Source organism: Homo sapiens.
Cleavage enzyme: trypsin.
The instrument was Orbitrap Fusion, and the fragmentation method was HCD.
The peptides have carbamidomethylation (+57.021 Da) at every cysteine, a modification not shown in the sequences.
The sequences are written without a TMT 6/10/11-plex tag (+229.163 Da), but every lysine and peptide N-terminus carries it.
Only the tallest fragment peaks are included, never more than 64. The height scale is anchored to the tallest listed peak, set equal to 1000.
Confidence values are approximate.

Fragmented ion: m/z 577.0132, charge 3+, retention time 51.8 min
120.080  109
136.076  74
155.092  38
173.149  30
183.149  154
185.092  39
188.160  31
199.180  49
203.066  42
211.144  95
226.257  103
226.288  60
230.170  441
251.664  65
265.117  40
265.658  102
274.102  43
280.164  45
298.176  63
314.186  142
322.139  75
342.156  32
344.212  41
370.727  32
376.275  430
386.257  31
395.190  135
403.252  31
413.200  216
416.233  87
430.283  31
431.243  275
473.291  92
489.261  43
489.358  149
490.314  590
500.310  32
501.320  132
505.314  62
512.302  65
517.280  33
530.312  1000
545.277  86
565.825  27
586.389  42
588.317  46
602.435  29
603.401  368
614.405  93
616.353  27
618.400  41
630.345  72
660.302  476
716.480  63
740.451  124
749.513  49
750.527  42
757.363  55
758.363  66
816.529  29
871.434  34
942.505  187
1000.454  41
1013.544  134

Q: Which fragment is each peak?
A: internal PL-CO (183.149); internal SD (203.066); internal PL (211.144); whole tag (230.170); internal SDA (274.102); internal PLS-H2O (280.164); internal PLS (298.176); b1 (344.212); y1 (376.275); a2 (403.252); internal PLSD (413.200); b2 (431.243); y2-NH3 (473.291); y2 (490.314); b3-H2O (512.302); b3 (530.312); y3 (603.401); y4 (716.480); b5 (740.451); b7 (942.505); b8 (1013.544)

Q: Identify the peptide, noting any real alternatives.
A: NSVPLSDALLNK
Chance of being right: 0.99

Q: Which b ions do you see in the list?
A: b1, b2, b3, b5, b7 and b8.